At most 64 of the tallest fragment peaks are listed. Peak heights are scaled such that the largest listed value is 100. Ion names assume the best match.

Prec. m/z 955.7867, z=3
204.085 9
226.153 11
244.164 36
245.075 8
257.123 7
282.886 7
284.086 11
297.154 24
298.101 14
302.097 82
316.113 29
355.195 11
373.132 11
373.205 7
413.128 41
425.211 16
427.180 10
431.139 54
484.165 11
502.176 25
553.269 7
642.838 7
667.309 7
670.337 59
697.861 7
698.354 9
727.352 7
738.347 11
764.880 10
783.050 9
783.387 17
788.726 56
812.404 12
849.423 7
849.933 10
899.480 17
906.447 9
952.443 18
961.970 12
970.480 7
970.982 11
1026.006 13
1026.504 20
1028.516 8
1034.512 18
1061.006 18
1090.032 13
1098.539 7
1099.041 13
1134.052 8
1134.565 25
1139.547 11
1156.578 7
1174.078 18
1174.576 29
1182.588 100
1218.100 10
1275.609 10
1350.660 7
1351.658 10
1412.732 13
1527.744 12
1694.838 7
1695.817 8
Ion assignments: y2 +PK 244.164; y3 +E 373.205; y6 +PAE 670.337; y8 +TK 899.480; y9 +E 1028.516; y10 +Q 1156.578; y11^2+ +K 642.838; y12 +Q 1412.732; y13 +D 1527.744; y15^2+ +AV 849.423; y16^2+ +N 906.447; y17^2+ +Q 970.480; y18^2+ +Q 1034.512; y19^2+ +Q 1098.539; y20^2+ +A 1134.052; y21^2+ +P 1182.588; y22^2+ +A 1218.100; y23^2+ +D 1275.609; b3 +(ac)-SGE 316.113; b4 +D 431.139; b5 +A 502.176; y2-18 226.153; y3-18 355.195; y10-17 1139.547; y12-18^2+ 697.861; y12-17^2+ 698.354; y17-17^2+ 961.970; y18-17^2+ 1026.006; y19-17^2+ 1090.032; y21-17^2+ 1174.078; b3-18 298.101; b4-18 413.128; b5-18 484.165; int(ED) 245.075; int(QQ) 257.123; int(GED-18) 284.086; int(PAQ) 297.154; int(GED) 302.097; int(GEDA) 373.132; int(PAQQ) 425.211; int(PAEE) 427.180; int(PAQQQ) 553.269; int(PAQQQN) 667.309; y17^2+ isotope 970.982; y18-17^2+ isotope 1026.504; y19^2+ isotope 1099.041; y21-17^2+ isotope 1174.576
Potential peptides:
  (ac)-SGEDAPAQQQNAVDQKQETKPAEEPK, probability 99%
Modifications: acetylation on the N-terminus | Theoretical neutral mass: 2864.3424 Da | Precursor error: -1.4 ppm | From protein: Vesicle amine transport 1 (VAT1, A0A671W5S6) | Taxon: Sparus aurata | Neutral mass: 2864.338 Da

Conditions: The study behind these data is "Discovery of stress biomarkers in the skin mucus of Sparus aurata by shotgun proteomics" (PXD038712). The origin of the sample is Sparus aurata. Proteolytic enzyme: trypsin. Measured on Q Exactive.